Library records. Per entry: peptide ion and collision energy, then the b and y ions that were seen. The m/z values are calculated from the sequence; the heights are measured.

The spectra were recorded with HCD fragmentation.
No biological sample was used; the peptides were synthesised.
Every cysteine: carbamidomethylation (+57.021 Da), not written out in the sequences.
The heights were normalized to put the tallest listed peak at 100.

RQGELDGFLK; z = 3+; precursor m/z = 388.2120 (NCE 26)
147.113 / 30 (y(1))
204.136 / 2 (y(3)(2+))
260.197 / 20 (y(2))
285.167 / 14 (b(2))
342.188 / 22 (b(3))
407.265 / 6 (y(3))
464.287 / 35 (y(4))
471.231 / 100 (b(4))
579.314 / 56 (y(5))
584.315 / 10 (b(5))
692.398 / 17 (y(6))
756.363 / 3 (b(7))

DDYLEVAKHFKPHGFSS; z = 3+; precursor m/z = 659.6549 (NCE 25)
106.050 / 3 (y(1))
193.082 / 11 (y(2))
231.061 / 23 (b(2))
394.124 / 46 (b(3))
453.727 / 2 (y(8)(2+))
507.209 / 8 (b(4))
522.257 / 13 (y(9)(2+))
536.259 / 4 (b(9)(2+))
586.304 / 13 (y(10)(2+))
609.793 / 3 (b(10)(2+))
621.823 / 19 (y(11)(2+))
631.283 / 10 (y(6))
636.251 / 7 (b(5))
671.357 / 33 (y(12)(2+))
673.841 / 4 (b(11)(2+))
735.320 / 3 (b(6))
735.878 / 93 (y(13)(2+))
759.378 / 3 (y(7))
790.896 / 12 (b(13)(2+))
792.420 / 100 (y(14)(2+))
819.407 / 4 (b(14)(2+))
873.952 / 51 (y(15)(2+))
892.941 / 12 (b(15)(2+))
906.447 / 5 (y(8))
931.465 / 3 (y(16)(2+))
936.457 / 6 (b(16)(2+))
1043.506 / 4 (y(9))

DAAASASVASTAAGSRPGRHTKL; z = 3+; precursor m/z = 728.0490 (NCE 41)
187.071 / 100 (b(2))
258.108 / 75 (b(3))
260.197 / 5 (y(2))
329.146 / 14 (b(4))
361.245 / 2 (y(3))
416.178 / 3 (b(5))
487.215 / 1 (b(6))
498.303 / 6 (y(4))
554.820 / 2 (y(10)(2+))
590.339 / 3 (y(11)(2+))
625.857 / 4 (y(12)(2+))
676.381 / 5 (y(13)(2+))
719.897 / 20 (y(14)(2+))
755.416 / 46 (y(15)(2+))
804.950 / 23 (y(16)(2+))
808.479 / 17 (y(7))
848.466 / 48 (y(17)(2+))
883.985 / 29 (y(18)(2+))
927.501 / 56 (y(19)(2+))
963.019 / 29 (y(20)(2+))
998.538 / 9 (y(21)(2+))

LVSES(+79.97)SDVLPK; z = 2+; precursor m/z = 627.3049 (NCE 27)
147.113 / 11 (y(1))
213.160 / 52 (b(2))
244.166 / 55 (y(2))
357.250 / 17 (y(3))
456.318 / 7 (y(4))
521.229 / 15 (y(9)(2+))
570.763 / 7 (y(10)(2+))
658.377 / 9 (y(6))
798.292 / 6 (b(7))
825.375 / 16 (y(7))
1041.450 / 100 (y(9))
1140.518 / 6 (y(10))

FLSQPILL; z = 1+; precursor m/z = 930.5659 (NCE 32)
245.186 / 45 (y(2))
261.160 / 87 (b(2))
348.192 / 17 (b(3))
455.323 / 100 (y(4))
476.250 / 16 (b(4))
573.303 / 18 (b(5))
686.387 / 8 (b(6))
799.471 / 5 (b(7))

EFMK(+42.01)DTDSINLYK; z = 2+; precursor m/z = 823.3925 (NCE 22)
147.113 / 15 (y(1))
277.118 / 17 (b(2))
310.176 / 34 (y(2))
408.159 / 3 (b(3))
423.260 / 11 (y(3))
537.303 / 24 (y(4))
578.264 / 13 (b(4))
619.817 / 26 (y(10)(2+))
685.337 / 83 (y(11)(2+))
693.291 / 3 (b(5))
737.419 / 16 (y(6))
758.871 / 2 (y(12)(2+))
794.339 / 3 (b(6))
852.446 / 18 (y(7))
909.366 / 3 (b(7))
953.494 / 29 (y(8))
1068.521 / 100 (y(9))
1223.525 / 2 (b(10))
1238.626 / 33 (y(10))
1336.609 / 7 (b(11))
1369.667 / 10 (y(11))

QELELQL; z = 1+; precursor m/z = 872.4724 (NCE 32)
258.108 / 100 (b(2))
371.193 / 86 (b(3))
500.235 / 50 (b(4))
741.378 / 15 (b(6))

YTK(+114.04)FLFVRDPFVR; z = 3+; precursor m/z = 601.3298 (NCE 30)
175.119 / 13 (y(1))
265.118 / 16 (b(2))
395.222 / 4 (y(6)(2+))
444.756 / 5 (y(7)(2+))
507.256 / 8 (b(3))
518.309 / 100 (y(4))
574.832 / 28 (y(9)(2+))
633.336 / 3 (y(5))
642.840 / 5 (b(9)(2+))
648.367 / 90 (y(10)(2+))
654.325 / 1 (b(4))
767.409 / 2 (b(5))
769.436 / 84 (y(11)(2+))
819.959 / 59 (y(12)(2+))

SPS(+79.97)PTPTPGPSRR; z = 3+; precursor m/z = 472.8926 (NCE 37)
175.119 / 24 (y(1))
185.092 / 24 (b(2))
258.156 / 6 (y(4)(2+))
335.193 / 64 (y(6)(2+))
352.090 / 3 (b(3))
385.717 / 16 (y(7)(2+))
418.252 / 2 (y(3))
434.243 / 100 (y(8)(2+))
484.767 / 36 (y(9)(2+))
515.305 / 4 (y(4))
533.294 / 61 (y(10)(2+))
572.326 / 7 (y(5))
669.379 / 26 (y(6))
770.427 / 5 (y(7))
867.480 / 15 (y(8))

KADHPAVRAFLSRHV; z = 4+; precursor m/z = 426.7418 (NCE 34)
118.086 / 3 (y(1))
226.616 / 2 (b(4)(2+))
255.145 / 8 (y(2))
315.166 / 2 (b(3))
385.896 / 1 (y(10)(3+))
411.246 / 2 (y(3))
418.247 / 31 (y(11)(3+))
452.225 / 12 (b(4))
463.934 / 10 (y(12)(3+))
493.288 / 6 (y(8)(2+))
498.278 / 9 (y(4))
502.276 / 2 (y(13)(3+))
525.955 / 11 (y(14)(3+))
542.822 / 18 (y(9)(2+))
547.299 / 1 (b(10)(2+))
578.341 / 56 (y(10)(2+))
611.362 / 4 (y(5))
626.867 / 100 (y(11)(2+))
695.397 / 4 (y(12)(2+))
758.431 / 2 (y(6))
829.468 / 3 (y(7))